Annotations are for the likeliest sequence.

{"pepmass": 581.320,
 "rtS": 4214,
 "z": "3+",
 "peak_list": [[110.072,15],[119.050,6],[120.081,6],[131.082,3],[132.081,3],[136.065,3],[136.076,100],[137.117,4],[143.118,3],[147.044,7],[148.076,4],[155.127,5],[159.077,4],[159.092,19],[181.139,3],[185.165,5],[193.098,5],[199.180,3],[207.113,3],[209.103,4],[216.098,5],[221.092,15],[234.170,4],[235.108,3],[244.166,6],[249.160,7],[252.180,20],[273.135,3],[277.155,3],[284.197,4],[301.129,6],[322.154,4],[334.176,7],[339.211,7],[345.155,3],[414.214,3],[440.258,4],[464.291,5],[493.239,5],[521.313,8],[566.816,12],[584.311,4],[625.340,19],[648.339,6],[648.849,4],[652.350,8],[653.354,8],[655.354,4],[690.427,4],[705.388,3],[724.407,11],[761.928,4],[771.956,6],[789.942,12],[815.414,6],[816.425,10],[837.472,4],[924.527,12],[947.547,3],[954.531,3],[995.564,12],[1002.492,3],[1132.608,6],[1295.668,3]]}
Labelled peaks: [(155.127, "y1"), (252.180, "y2"), (339.211, "y3"), (440.258, "y4"), (625.340, "y6"), (724.407, "y7"), (924.527, "y9"), (995.564, "y10"), (1132.608, "y11"), (566.816, "y11^2+"), (1295.668, "y12"), (648.339, "y12^2+"), (789.942, "y15^2+"), (221.092, "b2"), (334.176, "b3"), (137.117, "y1-18"), (234.170, "y2-18"), (193.098, "a2"), (131.082, "internal-AS-28"), (159.077, "internal-AS"), (209.103, "internal-HA"), (249.160, "internal-IY-28"), (273.135, "internal-YH-28"), (277.155, "internal-IY"), (284.197, "internal-GLI"), (301.129, "internal-YH"), (414.214, "internal-IYH"), (110.072, "imm. H"), (136.076, "imm. Y")]
Best hit: YGLIYHASLVGQTSPK[Label:13C(6)15N(2)]
Confidence: 99%
Molecular formula: C74[13C]6H124N18[15N]2O23; Bond coverage: 13 of 15; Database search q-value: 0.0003; Taxon: Homo sapiens

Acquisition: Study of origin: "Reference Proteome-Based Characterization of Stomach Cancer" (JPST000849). Derived from Homo sapiens. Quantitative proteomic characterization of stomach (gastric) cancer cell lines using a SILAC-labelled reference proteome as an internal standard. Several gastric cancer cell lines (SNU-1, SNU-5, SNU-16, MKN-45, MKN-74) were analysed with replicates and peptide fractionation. Experimental condition: strain: SNU-1; material: cells; health: stomach cancer; fraction: fraction 7. Proteins were digested with trypsin. Instrument: Q Exactive; fragmentation: HCD.